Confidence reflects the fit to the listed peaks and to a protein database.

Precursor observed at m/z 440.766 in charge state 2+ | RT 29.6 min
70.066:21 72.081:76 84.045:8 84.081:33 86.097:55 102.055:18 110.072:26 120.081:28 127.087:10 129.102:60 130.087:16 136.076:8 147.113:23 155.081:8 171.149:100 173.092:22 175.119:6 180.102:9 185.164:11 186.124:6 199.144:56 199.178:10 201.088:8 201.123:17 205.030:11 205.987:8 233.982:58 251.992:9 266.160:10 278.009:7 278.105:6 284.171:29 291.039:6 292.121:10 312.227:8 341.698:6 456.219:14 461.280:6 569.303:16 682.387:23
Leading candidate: VVLLGDHK 99%
Mods: none
Formula: C40H69N11O11
Intensity explained: 64%
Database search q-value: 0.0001
Fragment matches: 72.081 [imm(V)]; 84.081 [imm(K-17)]; 86.097 [imm(L/I)]; 110.072 [imm(H)]; 129.102 [y1-18]; 130.087 [y1-17]; 147.113 [y1]; 171.149 [a2]; 199.144 [b2]; 266.160 [y2-18]; 284.171 [y2]; 312.227 [b3]; 341.698 [y6^2+]; 456.219 [y4]; 569.303 [y5]; 682.387 [y6]

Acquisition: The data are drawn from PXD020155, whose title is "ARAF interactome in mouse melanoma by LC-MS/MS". Sample species: Mus musculus. The sample: strain: NRAS-mutated mouse melanoma cells; material: cultured melanoma cells; medium: HAM F-12 with 10% fetal bovine serum; extract: anti-ARAF immunoprecipitation, on-bead tryptic digest. The peptides come from proteins digested with trypsin. Spectra were acquired by HCD fragmentation; the instrument was Q Exactive HF-X.